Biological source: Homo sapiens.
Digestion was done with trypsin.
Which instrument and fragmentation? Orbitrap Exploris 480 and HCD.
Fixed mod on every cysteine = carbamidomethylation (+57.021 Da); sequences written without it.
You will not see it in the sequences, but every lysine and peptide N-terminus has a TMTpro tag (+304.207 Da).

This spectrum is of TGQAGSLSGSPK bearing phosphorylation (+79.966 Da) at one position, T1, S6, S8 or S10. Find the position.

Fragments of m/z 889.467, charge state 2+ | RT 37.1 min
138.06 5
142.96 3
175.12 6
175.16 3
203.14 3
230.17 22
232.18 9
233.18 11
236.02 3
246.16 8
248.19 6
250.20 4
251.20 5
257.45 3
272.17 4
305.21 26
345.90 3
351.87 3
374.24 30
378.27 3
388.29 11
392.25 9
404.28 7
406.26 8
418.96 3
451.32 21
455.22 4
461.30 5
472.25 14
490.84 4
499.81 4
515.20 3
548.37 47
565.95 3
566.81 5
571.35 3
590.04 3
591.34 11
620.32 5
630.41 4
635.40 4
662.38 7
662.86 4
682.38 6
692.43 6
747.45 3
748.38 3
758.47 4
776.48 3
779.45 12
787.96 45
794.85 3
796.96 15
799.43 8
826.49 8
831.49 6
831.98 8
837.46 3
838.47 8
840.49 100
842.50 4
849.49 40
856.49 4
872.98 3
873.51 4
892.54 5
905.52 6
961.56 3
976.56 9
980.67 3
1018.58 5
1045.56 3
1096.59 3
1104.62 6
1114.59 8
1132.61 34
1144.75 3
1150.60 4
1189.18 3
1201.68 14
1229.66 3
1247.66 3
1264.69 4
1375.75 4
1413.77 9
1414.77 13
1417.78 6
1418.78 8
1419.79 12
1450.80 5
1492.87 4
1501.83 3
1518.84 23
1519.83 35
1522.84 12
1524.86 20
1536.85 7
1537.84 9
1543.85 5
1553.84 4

The evidence from y5 at 779.45 and y6 at 892.54 fits S6 and not S8. Compatible with y4 at 692.43, y5 at 779.45 and y6 at 892.54: S6. Not compatible: S10. The site that agrees with b1 at 406.26, b3 at 591.34 and b4 at 662.38 is S6 and not T1. The peptide is TGQAGS(+79.97)LSGSPK; the site is S6.

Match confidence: very strong
Assigned peaks: 451.32 y1, 548.37 y2, 635.40 y3, 692.43 y4, 779.45 y5, 892.54 y6, 406.26 b1, 591.34 b3, 662.38 b4, 961.56 y7-H3PO4, 1018.58 y8-H3PO4, 1045.56 b9-H3PO4, 1229.66 b11-H3PO4, 378.27 a1, 840.49 precursor-H3PO4++, 305.21 intact tag